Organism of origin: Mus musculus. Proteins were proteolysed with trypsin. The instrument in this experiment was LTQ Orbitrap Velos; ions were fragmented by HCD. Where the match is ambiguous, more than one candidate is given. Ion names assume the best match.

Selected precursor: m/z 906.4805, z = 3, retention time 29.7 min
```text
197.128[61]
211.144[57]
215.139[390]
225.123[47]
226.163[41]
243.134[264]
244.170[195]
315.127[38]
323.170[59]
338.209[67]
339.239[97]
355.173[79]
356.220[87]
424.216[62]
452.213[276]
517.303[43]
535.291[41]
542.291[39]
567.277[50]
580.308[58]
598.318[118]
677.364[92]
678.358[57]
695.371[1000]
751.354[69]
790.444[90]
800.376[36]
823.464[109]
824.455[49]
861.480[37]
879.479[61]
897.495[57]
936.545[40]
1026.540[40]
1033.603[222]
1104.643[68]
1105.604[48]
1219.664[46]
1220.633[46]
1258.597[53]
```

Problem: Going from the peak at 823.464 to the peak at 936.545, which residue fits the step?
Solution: The spacing comes out at 113.081. That corresponds to leucine or isoleucine (L/I), residue mass 113.084.

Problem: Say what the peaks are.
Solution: [(598.318, "y5"), (695.371, "y6"), (823.464, "y7"), (936.545, "y8"), (1033.603, "y9"), (517.303, "y9(2+)"), (1104.643, "y10"), (1219.664, "y11"), (243.134, "b2"), (356.220, "b3"), (897.495, "b8"), (1026.540, "b9"), (580.308, "y5-18"), (677.364, "y6-18"), (225.123, "b2-18"), (338.209, "b3-18"), (879.479, "b8-18"), (215.139, "a2"), (211.144, "PL internal"), (315.127, "AQD internal"), (323.170, "PPQ internal"), (339.239, "PLK internal"), (452.213, "PPQE internal")]

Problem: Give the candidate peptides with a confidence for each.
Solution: EIIAQDKVEETLEDAPLKPPQEPK
Assignment confidence: secure
Lower-ranked matches: nothing close

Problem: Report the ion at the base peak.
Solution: For m/z 695.371, the assignment is y6: the last 6 residues (PPQEPK), charge 1+.

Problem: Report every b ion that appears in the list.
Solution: b2, b3, b8 and b9.

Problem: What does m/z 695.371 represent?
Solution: The peak at m/z 695.371 comes from y6, that is, the last 6 residues (PPQEPK), charge 1+.